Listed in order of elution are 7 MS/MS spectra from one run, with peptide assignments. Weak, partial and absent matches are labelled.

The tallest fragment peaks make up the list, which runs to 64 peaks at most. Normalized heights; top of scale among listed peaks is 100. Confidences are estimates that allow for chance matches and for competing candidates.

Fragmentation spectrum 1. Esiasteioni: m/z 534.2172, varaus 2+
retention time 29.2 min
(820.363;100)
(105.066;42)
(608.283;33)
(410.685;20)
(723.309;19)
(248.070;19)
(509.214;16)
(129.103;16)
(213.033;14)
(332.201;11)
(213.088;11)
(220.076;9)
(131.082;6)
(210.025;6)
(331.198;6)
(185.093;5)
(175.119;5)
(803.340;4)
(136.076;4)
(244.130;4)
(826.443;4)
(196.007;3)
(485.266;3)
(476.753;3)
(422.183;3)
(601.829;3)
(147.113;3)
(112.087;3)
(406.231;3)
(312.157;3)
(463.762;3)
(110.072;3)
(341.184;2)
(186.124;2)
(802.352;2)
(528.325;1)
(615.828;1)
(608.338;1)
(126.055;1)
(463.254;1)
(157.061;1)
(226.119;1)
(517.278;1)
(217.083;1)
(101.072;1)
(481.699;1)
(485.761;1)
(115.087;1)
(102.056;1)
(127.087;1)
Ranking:
- SC[Carbamidomethyl]PDVSSC[Carbamidomethyl]R | almost certain, 99%
Modified residues: carbamidomethylation on C2 and carbamidomethylation on C8 | Backbone bonds with an ion: 6 of 8
Fragment matches:
112.087 → imm. R-NH3
175.119 → y1
185.093 → PD-CO internal
213.088 → PD internal
220.076 → a2
248.070 → b2
312.157 → PDV internal
410.685 → y7^2
422.183 → y3
481.699 → y8-H2O^2
509.214 → y4
608.283 → y5
723.309 → y6
802.352 → y7-H2O
803.340 → y7-NH3
820.363 → y7

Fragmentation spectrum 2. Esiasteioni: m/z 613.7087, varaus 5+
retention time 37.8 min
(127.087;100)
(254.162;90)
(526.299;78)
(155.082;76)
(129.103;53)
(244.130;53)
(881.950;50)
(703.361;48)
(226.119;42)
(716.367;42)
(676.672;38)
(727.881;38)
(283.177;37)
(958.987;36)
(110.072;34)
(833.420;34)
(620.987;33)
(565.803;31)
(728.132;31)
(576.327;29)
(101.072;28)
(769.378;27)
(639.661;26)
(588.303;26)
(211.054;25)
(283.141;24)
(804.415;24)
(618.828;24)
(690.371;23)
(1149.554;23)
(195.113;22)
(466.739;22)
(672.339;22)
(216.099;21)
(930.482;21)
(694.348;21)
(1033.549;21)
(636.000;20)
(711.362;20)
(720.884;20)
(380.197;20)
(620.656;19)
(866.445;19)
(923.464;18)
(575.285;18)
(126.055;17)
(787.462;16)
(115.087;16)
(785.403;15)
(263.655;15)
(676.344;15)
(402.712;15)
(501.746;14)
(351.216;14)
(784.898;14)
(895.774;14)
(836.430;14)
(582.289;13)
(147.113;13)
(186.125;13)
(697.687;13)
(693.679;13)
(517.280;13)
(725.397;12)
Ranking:
- RPPPQGGNQSQGPPPHPGKPEGPPPQEGNK selected as M+1 | more likely than not, 65%
- RPPPQGGNQSQ[Deamidated]GPPPHPGKPEGPPPQEGNK | less likely, 20%
Fragment matches (first sequence):
101.072 → imm. Q
110.072 → imm. H
127.087 → GP-CO internal
129.103 → y1-H2O
147.113 → y1
155.082 → GP internal
186.125 → GK internal
195.113 → PP internal
216.099 → QS internal
226.119 → PQ internal
244.130 → y2-NH3
254.162 → b2
283.141 → PQG internal
283.177 → PGK internal
351.216 → b3
380.197 → PPQG internal
402.712 → b8^2
466.739 → b9^2
501.746 → b10-NH3^2
575.285 → y5
576.327 → b5
582.289 → y29^5
588.303 → y17^3
620.656 → y18^3
620.987 → y18^3 M+1
639.661 → y19^3
672.339 → y6
690.371 → b7
711.362 → y21^3
716.367 → y14^2
769.378 → y7
784.898 → y15^2
785.403 → y15^2 M+1
804.415 → b8
833.420 → y16^2
866.445 → y8
881.950 → y17^2
923.464 → y9
930.482 → y18^2
958.987 → y19^2
1149.554 → y11

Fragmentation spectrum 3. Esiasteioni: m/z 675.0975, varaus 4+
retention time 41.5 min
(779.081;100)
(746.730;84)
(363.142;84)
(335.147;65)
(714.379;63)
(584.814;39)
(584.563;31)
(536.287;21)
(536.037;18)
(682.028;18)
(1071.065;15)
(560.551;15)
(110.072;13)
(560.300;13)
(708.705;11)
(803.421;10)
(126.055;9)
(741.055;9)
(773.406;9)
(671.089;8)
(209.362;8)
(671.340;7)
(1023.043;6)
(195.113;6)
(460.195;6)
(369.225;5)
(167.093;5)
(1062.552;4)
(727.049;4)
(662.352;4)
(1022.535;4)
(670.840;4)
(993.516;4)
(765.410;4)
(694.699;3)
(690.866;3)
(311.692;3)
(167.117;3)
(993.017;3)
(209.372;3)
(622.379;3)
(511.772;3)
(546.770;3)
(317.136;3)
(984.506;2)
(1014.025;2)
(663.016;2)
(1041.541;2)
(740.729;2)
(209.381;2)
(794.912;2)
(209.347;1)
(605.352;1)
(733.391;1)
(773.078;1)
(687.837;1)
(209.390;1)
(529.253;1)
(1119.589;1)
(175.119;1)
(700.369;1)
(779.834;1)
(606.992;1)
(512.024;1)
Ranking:
- [Gln->pyro-Glu]-QGGHPPPPQGRPQGPPQQGGHPRPPR | highly likely, 90%
Modified residues: cyclisation to pyroglutamate on the N-terminus | Backbone bonds with an ion: 11 of 25
Fragment matches:
110.072 → imm. H
167.117 → PP-CO internal
175.119 → y1
195.113 → PP internal
311.692 → y5^2
335.147 → a4
363.142 → b4
369.225 → y3
460.195 → b5
546.770 → b11^2
605.352 → y5-NH3
606.992 → y17^3
622.379 → y5
662.352 → y12^2
670.840 → parent-NH3^4
671.089 → parent-NH3^4 M+1
671.340 → parent-NH3^4 M+2
682.028 → y19^3
687.837 → b14^2
690.866 → y13^2
714.379 → y20^3
746.730 → y21^3
779.081 → y22^3
794.912 → y15-NH3^2
803.421 → y15^2
984.506 → y9-NH3
1014.025 → y19-NH3^2
1022.535 → y19^2
1023.043 → y19^2 M+1
1062.552 → y20-NH3^2
1071.065 → y20^2
1119.589 → y21^2

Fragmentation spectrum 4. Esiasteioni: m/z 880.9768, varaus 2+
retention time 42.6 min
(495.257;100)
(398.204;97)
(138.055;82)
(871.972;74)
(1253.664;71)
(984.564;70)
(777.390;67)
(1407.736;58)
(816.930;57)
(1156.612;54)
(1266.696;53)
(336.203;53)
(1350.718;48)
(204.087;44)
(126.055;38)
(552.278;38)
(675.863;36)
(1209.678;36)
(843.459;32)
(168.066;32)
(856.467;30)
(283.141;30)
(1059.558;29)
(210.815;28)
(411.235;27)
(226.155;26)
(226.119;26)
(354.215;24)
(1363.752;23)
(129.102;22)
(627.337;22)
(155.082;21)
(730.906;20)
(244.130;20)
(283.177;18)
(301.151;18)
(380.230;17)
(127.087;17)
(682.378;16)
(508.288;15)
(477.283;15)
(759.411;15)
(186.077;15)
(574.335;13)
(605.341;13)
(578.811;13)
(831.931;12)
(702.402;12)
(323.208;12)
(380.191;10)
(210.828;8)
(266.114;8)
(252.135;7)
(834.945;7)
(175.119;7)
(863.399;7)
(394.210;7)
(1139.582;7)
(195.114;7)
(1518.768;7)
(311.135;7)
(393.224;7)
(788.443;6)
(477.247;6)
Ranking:
- KPQGPPPPGKPQGPPPQG | almost certain, 99%
Modified residues: none | Backbone bonds with an ion: 14 of 17
Fragment matches:
127.087 → GP-CO internal
155.082 → GP internal
195.114 → PP internal
226.119 → PQ internal
226.155 → b2
252.135 → GPP internal
283.141 → y3-H2O
283.177 → PGK internal
301.151 → y3
336.203 → b3-H2O
354.215 → b3
380.191 → y4-H2O
380.230 → PPGK internal
393.224 → b4-H2O
394.210 → b4-NH3
398.204 → y4
411.235 → b4
477.247 → PQGPP internal
477.283 → PPPGK internal
495.257 → y5
508.288 → b5
552.278 → y6
574.335 → PPPPGK internal
578.811 → y12^2
605.341 → b6
627.337 → y13^2
675.863 → y14^2
682.378 → b14^2
730.906 → b15^2
777.390 → y8
816.930 → y17^2
834.945 → b17-NH3^2
843.459 → b17^2
856.467 → b9
871.972 → parent-H2O^2
984.564 → b10
1059.558 → y11
1139.582 → y12-NH3
1156.612 → y12
1209.678 → b12
1253.664 → y13
1266.696 → b13
1350.718 → y14
1363.752 → b14
1407.736 → y15
1518.768 → y16-NH3

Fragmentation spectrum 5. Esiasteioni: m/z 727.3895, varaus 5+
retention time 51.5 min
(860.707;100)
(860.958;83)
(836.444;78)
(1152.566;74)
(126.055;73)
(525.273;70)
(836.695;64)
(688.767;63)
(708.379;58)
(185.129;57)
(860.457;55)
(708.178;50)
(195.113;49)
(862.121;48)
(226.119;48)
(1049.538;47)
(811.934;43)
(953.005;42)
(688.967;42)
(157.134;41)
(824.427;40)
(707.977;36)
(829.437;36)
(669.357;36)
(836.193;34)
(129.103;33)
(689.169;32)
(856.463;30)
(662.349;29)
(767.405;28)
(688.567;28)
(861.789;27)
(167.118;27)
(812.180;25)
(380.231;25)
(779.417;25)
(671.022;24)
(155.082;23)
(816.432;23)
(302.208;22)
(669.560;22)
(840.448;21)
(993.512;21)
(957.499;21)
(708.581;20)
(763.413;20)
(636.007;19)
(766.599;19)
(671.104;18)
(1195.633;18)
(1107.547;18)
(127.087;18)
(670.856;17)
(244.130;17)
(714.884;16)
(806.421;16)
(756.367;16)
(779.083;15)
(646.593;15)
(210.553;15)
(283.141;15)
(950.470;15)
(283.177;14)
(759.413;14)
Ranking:
- PPPPPGKPQGPPPQGGNKPQGPPPPGKPQGPPPQGGSK | highly likely, 90%
Modified residues: none | Backbone bonds with an ion: 12 of 37
Fragment matches:
129.103 → y1-H2O
167.118 → a2
195.113 → b2
283.141 → PQG internal
283.177 → PGK internal
380.231 → PPGK internal
525.273 → y11^2
671.022 → b21^3
688.567 → y36^5
688.767 → y36^5 M+1
688.967 → y36^5 M+2
689.169 → y36^5 M+3
707.977 → y37^5
708.178 → y37^5 M+1
708.379 → y37^5 M+2
708.581 → y37^5 M+3
714.884 → y15^2
763.413 → y16^2
767.405 → y8
806.421 → y9-H2O
811.934 → y17^2
824.427 → y9
829.437 → y26^3
840.448 → y18^2
861.789 → y27^3
862.121 → y27^3 M+1
953.005 → y20^2
1049.538 → y11

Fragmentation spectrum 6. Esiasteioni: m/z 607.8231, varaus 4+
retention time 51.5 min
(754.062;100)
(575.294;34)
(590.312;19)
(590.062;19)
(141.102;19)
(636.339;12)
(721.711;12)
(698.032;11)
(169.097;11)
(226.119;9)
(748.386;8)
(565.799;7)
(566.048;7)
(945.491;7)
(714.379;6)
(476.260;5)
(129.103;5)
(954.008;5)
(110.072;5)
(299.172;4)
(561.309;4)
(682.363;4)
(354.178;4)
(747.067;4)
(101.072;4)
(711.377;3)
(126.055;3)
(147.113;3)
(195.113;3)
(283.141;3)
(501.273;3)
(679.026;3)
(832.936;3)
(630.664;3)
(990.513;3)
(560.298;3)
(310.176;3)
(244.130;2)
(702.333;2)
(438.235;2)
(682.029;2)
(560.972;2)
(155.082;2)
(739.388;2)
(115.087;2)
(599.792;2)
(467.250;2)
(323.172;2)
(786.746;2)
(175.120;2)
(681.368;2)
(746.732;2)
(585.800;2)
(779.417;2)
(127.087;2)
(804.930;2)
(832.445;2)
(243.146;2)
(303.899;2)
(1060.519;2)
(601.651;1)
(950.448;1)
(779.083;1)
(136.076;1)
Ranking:
- APPAGQPQGPPRPPQ[Deamidated]GGRPSRPPQ | about even, 45%
- APPAGQPQ[Deamidated]GPPRPPQGGRPSRPPQ | about even, 40%
Fragment matches (first sequence):
101.072 → imm. Q
127.087 → GP-CO internal
141.102 → a2
155.082 → GP internal
169.097 → b2
195.113 → PP internal
226.119 → y2-H2O
244.130 → y2
283.141 → GQP internal
323.172 → y3-H2O
354.178 → QPQ internal
467.250 → y9-H2O^2
476.260 → y9^2
565.799 → y22^4
566.048 → y22^4 M+1
590.062 → y23^4
590.312 → y23^4 M+1
636.339 → y18^3
679.026 → y19^3
681.368 → y6
698.032 → y20^3
721.711 → y21^3
739.388 → b15^2
754.062 → y22^3
832.445 → y16-H2O^2
832.936 → y16-NH3^2
945.491 → y18-NH3^2
954.008 → y18^2

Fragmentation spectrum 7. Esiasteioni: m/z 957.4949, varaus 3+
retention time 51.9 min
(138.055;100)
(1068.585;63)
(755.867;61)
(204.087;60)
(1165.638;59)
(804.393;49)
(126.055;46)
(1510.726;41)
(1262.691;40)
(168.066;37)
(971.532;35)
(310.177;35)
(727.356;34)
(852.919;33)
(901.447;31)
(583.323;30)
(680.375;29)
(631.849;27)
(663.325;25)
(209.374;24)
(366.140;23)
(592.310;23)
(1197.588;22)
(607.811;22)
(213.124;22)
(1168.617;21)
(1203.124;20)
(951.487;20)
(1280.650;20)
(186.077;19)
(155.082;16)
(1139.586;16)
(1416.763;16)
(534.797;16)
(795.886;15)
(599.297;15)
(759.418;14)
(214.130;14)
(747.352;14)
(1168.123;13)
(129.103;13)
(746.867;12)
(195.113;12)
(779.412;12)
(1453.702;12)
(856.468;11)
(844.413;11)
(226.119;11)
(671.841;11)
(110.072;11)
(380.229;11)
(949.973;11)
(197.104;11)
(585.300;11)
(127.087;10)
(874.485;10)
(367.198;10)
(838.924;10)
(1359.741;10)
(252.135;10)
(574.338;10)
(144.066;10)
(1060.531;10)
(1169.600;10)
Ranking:
- GRPQGPPQQGGHQQGPPPPPPGKPQGPPP selected as M+1 | highly likely, 90%
Modified residues: none | Backbone bonds with an ion: 15 of 28
Fragment matches:
110.072 → imm. H
127.087 → GP-CO internal
155.082 → GP internal
195.113 → y2-H2O
197.104 → b2-NH3
213.124 → y2
214.130 → b2
226.119 → PQ internal
252.135 → GPP internal
310.177 → y3
367.198 → y4
380.229 → PPGK internal
534.797 → y11^2
574.338 → PPPPGK internal
583.323 → y12^2
592.310 → y6
599.297 → b12^2
631.849 → y13^2
663.325 → b13^2
680.375 → y14^2
727.356 → b14^2
746.867 → b15-H2O^2
747.352 → b15-NH3^2
755.867 → b15^2
795.886 → b16-NH3^2
804.393 → b16^2
844.413 → b17-NH3^2
852.919 → b17^2
874.485 → y9
901.447 → b18^2
949.973 → b19^2
951.487 → parent-NH3^3
971.532 → y10
1060.531 → b11
1068.585 → y11
1139.586 → b23^2
1165.638 → y12
1169.600 → a12
1197.588 → b12
1262.691 → y13
1280.650 → b26^2
1359.741 → y14
1416.763 → y15
1453.702 → b14
1510.726 → b15

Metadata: In terms of species, the sample is from Homo sapiens. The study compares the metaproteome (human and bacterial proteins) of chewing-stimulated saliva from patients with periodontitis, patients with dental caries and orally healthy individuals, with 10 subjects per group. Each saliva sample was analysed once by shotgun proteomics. Conditions of this sample: material: stimulated saliva; extract: LysC and trypsin digest; method: nano-LC C18 reversed phase, Q Exactive HF, top12 DDA HCD. Peptides were fragmented with HCD.